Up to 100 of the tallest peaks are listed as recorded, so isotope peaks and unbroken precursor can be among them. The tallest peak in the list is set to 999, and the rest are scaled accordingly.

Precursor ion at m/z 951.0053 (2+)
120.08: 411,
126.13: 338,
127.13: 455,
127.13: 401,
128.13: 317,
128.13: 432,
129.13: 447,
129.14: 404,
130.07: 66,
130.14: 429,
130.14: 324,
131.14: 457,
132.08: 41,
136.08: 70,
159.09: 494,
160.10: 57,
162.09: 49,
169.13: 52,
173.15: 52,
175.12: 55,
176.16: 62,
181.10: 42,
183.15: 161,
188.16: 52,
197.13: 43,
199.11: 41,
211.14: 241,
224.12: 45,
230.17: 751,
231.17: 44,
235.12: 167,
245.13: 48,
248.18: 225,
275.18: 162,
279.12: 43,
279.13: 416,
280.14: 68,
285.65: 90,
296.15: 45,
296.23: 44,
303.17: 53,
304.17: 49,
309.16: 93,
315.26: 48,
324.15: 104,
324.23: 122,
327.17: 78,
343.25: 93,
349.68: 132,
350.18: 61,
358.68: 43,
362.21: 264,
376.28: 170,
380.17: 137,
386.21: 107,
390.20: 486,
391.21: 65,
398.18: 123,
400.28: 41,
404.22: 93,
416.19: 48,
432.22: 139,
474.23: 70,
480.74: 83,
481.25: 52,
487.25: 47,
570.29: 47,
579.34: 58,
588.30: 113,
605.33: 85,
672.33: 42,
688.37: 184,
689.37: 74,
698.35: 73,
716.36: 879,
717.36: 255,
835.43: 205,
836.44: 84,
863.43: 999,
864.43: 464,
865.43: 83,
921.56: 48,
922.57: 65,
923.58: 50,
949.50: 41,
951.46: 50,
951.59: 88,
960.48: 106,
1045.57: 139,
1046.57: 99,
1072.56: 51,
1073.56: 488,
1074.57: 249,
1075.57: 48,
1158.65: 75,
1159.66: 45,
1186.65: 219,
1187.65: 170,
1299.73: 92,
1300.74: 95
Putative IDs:
#1 [TMT6plex]-C[Carbamidomethyl]PTQFPLILWHPY - 99%
Modifications: a TMT 6/10/11-plex tag on the N-terminus and carbamidomethylation on C1
Chemical formula: C90[13C]4H134N19[15N]O20S
Precursor mass error: +2.7 ppm
Explained intensity: 82%
Bond coverage: 11 of 12
Protein's organism: Mus musculus
Peptide ends: one end was not made by the enzyme
Order not shown by the fragments: P12-Y13
Matched peaks: 120.08 [imm(F)], 126.13 [reporter ion], 127.13 [reporter ion], 127.13 [reporter ion], 128.13 [reporter ion], 128.13 [reporter ion], 129.13 [reporter ion], 129.14 [reporter ion], 130.14 [reporter ion], 130.14 [reporter ion], 131.14 [reporter ion], 136.08 [imm(Y)], 159.09 [imm(W)], 160.10 [imm(W) 13C], 181.10 [internal-PT-H2O], 183.15 [internal-PL-CO], 199.11 [internal-PT], 211.14 [internal-PL], 230.17 [cleaved tag], 231.17 [cleaved tag 13C], 235.12 [internal-HP], 245.13 [internal-FP], 279.13 [y(2)], 280.14 [y(2) 13C], 296.15 [internal-WH-CO], 309.16 [internal-PTQ-H2O], 324.15 [internal-WH], 324.23 [internal-PLI], 327.17 [internal-PTQ], 362.21 [a(1)], 390.20 [b(1)], 391.21 [b(1) 13C], 398.18 [y(3)-H2O], 416.19 [y(3)], 474.23 [internal-PTQF], 487.25 [b(2)], 570.29 [b(3)-H2O], 588.30 [b(3)], 688.37 [a(4)], 689.37 [a(4) 13C], 698.35 [b(4)-H2O], 716.36 [b(4)], 717.36 [b(4) 13C], 835.43 [a(5)], 836.44 [a(5) 13C], 863.43 [b(5)], 864.43 [b(5) 13C], 865.43 [b(5) 13C2], 960.48 [b(6)], 1045.57 [a(7)], 1046.57 [a(7) 13C], 1073.56 [b(7)], 1074.57 [b(7) 13C], 1075.57 [b(7) 13C2], 1158.65 [a(8)], 1159.66 [a(8) 13C], 1186.65 [b(8)], 1187.65 [b(8) 13C], 1299.73 [b(9)], 1300.74 [b(9) 13C]

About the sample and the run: The sample under study is from Mus musculus. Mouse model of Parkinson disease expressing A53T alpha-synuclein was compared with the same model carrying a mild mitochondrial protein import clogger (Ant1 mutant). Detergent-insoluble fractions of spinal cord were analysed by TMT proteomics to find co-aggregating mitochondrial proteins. The sample: material: spinal cord, Triton X-100 insoluble fraction; extract: 0.5% Triton X-100 insoluble fraction. Proteolytic enzyme: trypsin. MS used: Orbitrap Fusion Lumos.